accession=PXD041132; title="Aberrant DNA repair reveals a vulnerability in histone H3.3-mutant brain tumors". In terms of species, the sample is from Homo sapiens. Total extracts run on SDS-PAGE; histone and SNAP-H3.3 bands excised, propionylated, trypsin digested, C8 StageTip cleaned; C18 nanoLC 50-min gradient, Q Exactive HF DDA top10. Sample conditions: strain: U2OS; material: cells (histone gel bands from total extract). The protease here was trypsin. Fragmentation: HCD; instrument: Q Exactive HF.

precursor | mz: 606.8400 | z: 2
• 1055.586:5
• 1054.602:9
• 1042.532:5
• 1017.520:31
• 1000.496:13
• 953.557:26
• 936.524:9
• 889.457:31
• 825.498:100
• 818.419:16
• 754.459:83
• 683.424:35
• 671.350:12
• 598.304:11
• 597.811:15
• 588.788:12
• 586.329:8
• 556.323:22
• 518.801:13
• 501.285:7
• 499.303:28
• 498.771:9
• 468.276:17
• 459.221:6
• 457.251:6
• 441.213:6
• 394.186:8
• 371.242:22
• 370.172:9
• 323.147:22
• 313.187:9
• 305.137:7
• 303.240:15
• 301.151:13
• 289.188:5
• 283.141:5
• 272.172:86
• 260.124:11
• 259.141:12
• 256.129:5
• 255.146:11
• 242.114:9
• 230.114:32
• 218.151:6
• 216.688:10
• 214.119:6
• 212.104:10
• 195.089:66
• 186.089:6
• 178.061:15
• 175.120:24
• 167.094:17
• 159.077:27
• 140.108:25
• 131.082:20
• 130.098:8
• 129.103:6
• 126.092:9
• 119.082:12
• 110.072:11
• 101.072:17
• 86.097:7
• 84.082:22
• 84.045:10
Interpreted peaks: 84.045 (imm Q-NH3); 101.072 (imm Q); 131.082 (a2); 159.077 (b2); 175.120 (y1); 212.104 (internal TQ-H2O); 230.114 (internal TQ); 242.114 (b3-H2O); 255.146 (y2-NH3); 260.124 (b3); 272.172 (y2); 283.141 (internal ATQ-H2O); 301.151 (internal ATQ); 313.187 (internal K[+56.0262]Q); 370.172 (b4-H2O); 371.242 (y3); 441.213 (b5-H2O); 459.221 (b5); 499.303 (y4); 518.801 (y9-H2O^2); 683.424 (y5); 754.459 (y6); 825.498 (y7); 936.524 (y8-NH3); 953.557 (y8); 1054.602 (y9)
Possible identities:
1) SATQAAK[+56.0262]QVPR (90%)
PTMs: propionylation on K7 | Chemical formula: C51H89N17O17 | Error: +2.6 ppm | Explained intensity: 55% | Cleavages seen: 9 of 10 | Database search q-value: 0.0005 | Taxon: Homo sapiens | Precursor neutral mass: 1211.665 Da